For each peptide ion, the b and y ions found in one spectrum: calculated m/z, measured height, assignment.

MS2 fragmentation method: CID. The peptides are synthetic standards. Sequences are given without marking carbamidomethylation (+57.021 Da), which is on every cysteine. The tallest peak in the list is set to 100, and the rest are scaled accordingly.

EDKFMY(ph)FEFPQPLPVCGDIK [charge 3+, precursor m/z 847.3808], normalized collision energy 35
260.197	2	y2
373.172	3	b3
375.224	2	y3
394.702	3	y7++
432.245	1	y4
499.771	16	y9++
585.714	22	b8++
592.276	4	y5
612.326	100	y11++
651.281	5	b5
659.249	6	b9++
685.860	25	y12++
691.344	2	y6
707.775	5	b10++
750.382	2	y13++
771.804	20	b11++
788.397	45	y7
820.331	3	b12++
823.916	8	y14++
876.873	10	b13++
894.310	6	b6
901.481	4	y8
925.399	2	b14++
945.431	3	y15++
974.933	4	b15++
998.534	86	y9
1010.951	1	y16++
1041.379	3	b7
1054.948	2	b16++
1084.485	2	y17++
1126.593	3	y10
1140.973	1	b18++
1148.533	1	y18++
1170.421	11	b8
1197.515	3	b19++
1206.046	1	y19++
1223.645	11	y11
1317.490	42	b9
1542.601	4	b11

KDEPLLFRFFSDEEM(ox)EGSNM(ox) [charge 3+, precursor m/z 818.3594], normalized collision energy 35
280.096	6	y2
367.128	3	y3
373.172	2	b3
424.150	6	y4
500.285	7	b8++
553.192	6	y5
573.819	7	b9++
583.309	3	b5
647.353	34	b10++
690.869	10	b11++
696.393	12	b6
700.228	8	y6
748.383	26	b12++
805.809	2	y13++
829.270	2	y7
843.461	5	b7
877.425	39	b14++
879.343	9	y14++
935.885	2	y15++
950.943	56	b15++
958.313	5	y8
992.427	1	y16++
999.562	1	b8
1015.464	81	b16++
1040.953	7	y17++
1043.975	46	b17++
1073.340	4	y9
1087.491	71	b18++
1105.474	3	y18++
1144.512	100	b19++
1146.631	7	b9
1160.372	8	y10
1162.988	3	y19++
1454.509	1	y12

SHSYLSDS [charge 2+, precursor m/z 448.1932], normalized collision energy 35
221.077	14	y2
308.109	4	y3
312.130	1	b3
338.158	3	b6++
395.672	100	b7++
404.677	5	y7++
421.193	8	y4
475.194	4	b4
584.256	1	y5
588.278	19	b5
675.310	27	b6
790.337	47	b7
808.347	1	y7

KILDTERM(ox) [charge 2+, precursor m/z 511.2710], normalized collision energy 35
242.186	8	b2
322.154	6	y2
355.270	7	b3
428.748	6	b7++
447.223	2	y7++
451.197	5	y3
470.297	39	b4
552.245	38	y4
571.345	2	b5
667.272	34	y5
700.388	4	b6
780.356	100	y6
856.489	3	b7
893.440	45	y7

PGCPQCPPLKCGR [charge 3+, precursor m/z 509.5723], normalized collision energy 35
155.081	2	b2
260.637	2	y4++
315.112	29	b3
392.171	3	y3
414.231	8	y7++
494.247	11	y8++
520.266	3	y4
540.224	2	b5
558.276	3	y9++
606.802	100	y10++
633.350	1	y5
686.818	23	y11++
700.254	3	b6
715.328	22	y12++
730.403	3	y6
827.456	9	y7
987.486	3	y8

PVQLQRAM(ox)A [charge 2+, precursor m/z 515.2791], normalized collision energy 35
197.128	26	b2
237.090	10	y2
308.127	11	y3
325.187	54	b3
353.189	3	y6++
361.719	1	b6++
397.238	2	b7++
417.219	19	y7++
438.271	24	b4
464.229	36	y4
466.753	14	y8++
470.755	77	b8++
566.330	14	b5
592.287	51	y5
705.371	68	y6
722.431	17	b6
793.468	23	b7
833.430	100	y7
932.498	7	y8

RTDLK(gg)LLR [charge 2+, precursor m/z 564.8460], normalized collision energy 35
175.119	27	y1
243.637	18	b4++
258.156	8	b2
288.203	3	y2
322.216	4	y4++
373.183	47	b3
378.758	1	y5++
401.287	8	y3
421.248	12	b6++
436.272	14	y6++
477.790	13	b7++
486.267	41	b4
643.425	2	y4
728.405	14	b5
756.509	100	y5
841.489	21	b6
871.536	6	y6
954.573	35	b7
972.584	20	y7

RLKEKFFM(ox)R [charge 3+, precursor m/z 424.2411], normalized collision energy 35
175.119	11	y1
308.649	6	y4++
322.154	6	y2
328.216	100	b5++
372.697	11	y5++
398.287	22	b3
401.750	39	b6++
469.223	28	y3
527.330	17	b4
548.802	11	b8++
557.807	11	y8++
616.291	44	y4
655.425	11	b5